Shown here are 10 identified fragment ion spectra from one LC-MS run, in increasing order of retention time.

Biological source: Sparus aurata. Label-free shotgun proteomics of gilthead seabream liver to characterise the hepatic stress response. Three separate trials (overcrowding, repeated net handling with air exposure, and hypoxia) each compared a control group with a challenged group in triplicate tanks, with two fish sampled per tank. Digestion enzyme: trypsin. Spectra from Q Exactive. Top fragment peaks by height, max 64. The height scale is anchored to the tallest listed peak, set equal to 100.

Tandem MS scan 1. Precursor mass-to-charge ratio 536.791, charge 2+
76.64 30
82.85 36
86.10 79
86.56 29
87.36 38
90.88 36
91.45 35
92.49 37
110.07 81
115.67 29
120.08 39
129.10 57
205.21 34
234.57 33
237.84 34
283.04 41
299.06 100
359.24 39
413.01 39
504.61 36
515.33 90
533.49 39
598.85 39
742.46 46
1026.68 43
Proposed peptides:
1. GDSANIGVIAR [fairly confident]
Protein match: Si:ch73-132f6.5 (lratb.1, A0A671UIY8)
Peak assignments: 515.33 y5 | 86.10 immonium L/I | 742.46 y7 | 359.24 y3

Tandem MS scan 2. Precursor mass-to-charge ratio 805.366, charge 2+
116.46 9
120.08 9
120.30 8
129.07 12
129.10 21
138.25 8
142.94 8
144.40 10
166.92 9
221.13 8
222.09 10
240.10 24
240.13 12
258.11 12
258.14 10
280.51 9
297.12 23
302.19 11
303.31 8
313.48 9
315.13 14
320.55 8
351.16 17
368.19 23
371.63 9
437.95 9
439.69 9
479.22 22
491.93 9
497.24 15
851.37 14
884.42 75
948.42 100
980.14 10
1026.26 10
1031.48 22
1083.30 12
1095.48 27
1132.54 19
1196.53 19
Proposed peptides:
1. EQGVTFPSGEM[Oxidation]QQR [fairly confident]
Protein match: Fatty acid synthase (FASN, A0A671VFH0)
Peak assignments: 948.42 y8 | 884.42 y8-CH4SO | 1095.48 y9 | 240.10 b2-H2O | 297.12 b3-H2O | 1031.48 y9-CH4SO | 1196.53 y10 | 1132.54 y10-CH4SO | 497.24 b5-H2O | 851.37 y7 | 315.13 b3 | 258.11 b2 | 240.13 int GVT-H2O | 258.14 int GVT | 120.08 immonium F

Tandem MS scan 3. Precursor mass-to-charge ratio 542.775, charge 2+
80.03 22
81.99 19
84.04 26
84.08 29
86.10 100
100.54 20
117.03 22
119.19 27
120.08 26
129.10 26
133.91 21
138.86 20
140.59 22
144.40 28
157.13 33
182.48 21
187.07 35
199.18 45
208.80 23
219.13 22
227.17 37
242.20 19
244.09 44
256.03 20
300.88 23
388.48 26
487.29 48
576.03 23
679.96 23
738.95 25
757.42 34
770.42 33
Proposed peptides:
1. ADGAPWPSVGK [fairly confident]
Protein match: Dihydropyrimidine dehydrogenase [NADP(+)] (DPYD, A0A671UTQ1)
Peak assignments: 487.29 y5 | 244.09 b3 | 187.07 b2 | 770.42 y7 | 84.08 immonium K-NH3 | 129.10 y1-H2O

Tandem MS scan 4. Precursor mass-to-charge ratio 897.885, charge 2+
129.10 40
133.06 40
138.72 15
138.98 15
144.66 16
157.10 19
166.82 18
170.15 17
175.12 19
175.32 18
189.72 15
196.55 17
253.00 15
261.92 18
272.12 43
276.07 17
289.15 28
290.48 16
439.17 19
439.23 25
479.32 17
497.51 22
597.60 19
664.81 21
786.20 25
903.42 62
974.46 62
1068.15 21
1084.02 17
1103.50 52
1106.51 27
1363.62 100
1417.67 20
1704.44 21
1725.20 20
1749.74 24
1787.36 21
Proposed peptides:
1. GVDC[Carbamidomethyl]PYEASYVDTYR [confident]
Protein match: Amine oxidase (AOC3, A0A671UNM2)
Peak assignments: 1363.62 y11 | 903.42 y7 | 974.46 y8 | 1103.50 y9 | 272.12 b3 | 129.10 a2 | 439.23 y3 | 157.10 b2 | 175.12 y1 | 276.07 int DC[Carbamidomethyl]

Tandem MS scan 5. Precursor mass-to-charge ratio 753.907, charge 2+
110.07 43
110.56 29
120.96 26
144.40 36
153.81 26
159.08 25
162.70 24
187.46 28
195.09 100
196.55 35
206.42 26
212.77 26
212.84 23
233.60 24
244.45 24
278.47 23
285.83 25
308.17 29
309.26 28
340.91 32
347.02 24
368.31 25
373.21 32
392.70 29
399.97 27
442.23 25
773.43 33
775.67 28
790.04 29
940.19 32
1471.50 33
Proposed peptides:
1. GHIATLLQNWPEK [fairly confident]
Protein match: Malic enzyme (ME1, A0A671WGN2)
Peak assignments: 195.09 b2 | 110.07 immonium H | 373.21 y3 | 308.17 b3

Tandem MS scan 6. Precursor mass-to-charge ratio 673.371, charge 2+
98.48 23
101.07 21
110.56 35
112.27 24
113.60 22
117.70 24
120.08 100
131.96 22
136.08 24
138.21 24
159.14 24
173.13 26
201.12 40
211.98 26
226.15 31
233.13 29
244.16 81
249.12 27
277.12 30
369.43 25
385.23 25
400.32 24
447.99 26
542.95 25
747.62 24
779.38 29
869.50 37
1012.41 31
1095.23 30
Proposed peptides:
1. VTFELNAEVVPK [fairly confident]
Protein match: Peptidyl-prolyl cis-trans isomerase (PPIF, A0A671XFE4)
Peak assignments: 120.08 immonium F | 244.16 y2 | 201.12 b2 | 869.50 y8 | 226.15 y2-H2O | 173.13 a2

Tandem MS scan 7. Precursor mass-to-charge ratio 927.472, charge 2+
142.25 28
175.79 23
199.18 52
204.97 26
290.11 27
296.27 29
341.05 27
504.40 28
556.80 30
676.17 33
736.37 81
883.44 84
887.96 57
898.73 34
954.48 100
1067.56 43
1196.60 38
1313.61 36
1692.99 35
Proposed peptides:
1. LITNSEEIAFYNGNLR [fairly confident]
Protein match: ATP-binding cassette sub-family D member 3 (ABCD3, A0A671Y0Z1)
Peak assignments: 954.48 y8 | 883.44 y7 | 736.37 y6 | 199.18 a2 | 1067.56 y9 | 1196.60 y10

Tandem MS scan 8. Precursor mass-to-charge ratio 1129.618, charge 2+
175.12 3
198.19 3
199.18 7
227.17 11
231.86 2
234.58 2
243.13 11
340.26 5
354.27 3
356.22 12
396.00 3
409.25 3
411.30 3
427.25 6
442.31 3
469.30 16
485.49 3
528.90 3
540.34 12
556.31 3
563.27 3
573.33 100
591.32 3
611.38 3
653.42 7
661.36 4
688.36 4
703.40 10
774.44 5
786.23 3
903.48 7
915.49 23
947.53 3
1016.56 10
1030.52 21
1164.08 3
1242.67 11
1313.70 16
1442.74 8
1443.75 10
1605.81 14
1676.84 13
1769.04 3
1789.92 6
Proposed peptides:
1. LLLEIAYEAIVDGGLDPSTLR [confident]
Protein match: Fatty acid synthase (FASN, A0A671VFH0)
Peak assignments: 573.33 y5 | 915.49 y9 | 1030.52 y10 | 1313.70 y13 | 469.30 b4 | 1605.81 y15 | 1676.84 y16 | 356.22 int LLE | 1242.67 y12 | 227.17 b2 | 243.13 int LE | 1016.56 b9 | 1443.75 y14+i | 1442.74 y14 | 199.18 a2 | 653.42 b6 | 427.25 int LEIA | 1789.92 y17 | 340.26 b3 | 688.36 y6 | 175.12 y1 | 556.31 y5-NH3

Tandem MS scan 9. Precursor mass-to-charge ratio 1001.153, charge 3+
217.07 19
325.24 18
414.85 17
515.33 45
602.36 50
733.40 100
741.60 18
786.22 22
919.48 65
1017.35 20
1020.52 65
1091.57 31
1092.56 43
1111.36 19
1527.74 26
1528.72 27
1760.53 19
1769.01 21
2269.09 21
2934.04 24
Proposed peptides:
1. LGTPEEIANLAAYMSSDFATWMSGAVIR [fairly confident]
Protein match: 2,4-dienoyl-CoA reductase [(3E)-enoyl-CoA-producing], mitochondrial (DECR1, A0A671UXB6)
Peak assignments: 733.40 y7 | 919.48 y8 | 1020.52 y9 | 602.36 y6 | 515.33 y5 | 1092.56 b11-NH3 | 1091.57 y10 | 1527.74 y14

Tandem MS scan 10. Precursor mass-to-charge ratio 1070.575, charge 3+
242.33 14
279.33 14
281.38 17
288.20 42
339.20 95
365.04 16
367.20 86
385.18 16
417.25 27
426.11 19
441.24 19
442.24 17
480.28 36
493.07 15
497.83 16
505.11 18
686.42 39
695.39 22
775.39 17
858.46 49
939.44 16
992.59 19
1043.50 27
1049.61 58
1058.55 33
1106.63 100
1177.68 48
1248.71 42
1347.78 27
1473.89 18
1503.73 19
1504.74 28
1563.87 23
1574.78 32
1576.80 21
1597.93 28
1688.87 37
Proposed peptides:
1. ETFFGLDAVQQQLAVGSAVAAGGILAYLMLR [fairly confident]
Protein match: Epoxide hydrolase (LOC115596303, A0A671YVP7)
Peak assignments: 1106.63 y10 | 1049.61 y9 | 1177.68 y11 | 1248.71 y12 | 288.20 y2 | 1347.78 y13 | 695.39 y5 | 992.59 y8 | 441.24 int QQLA | 385.18 int QQQ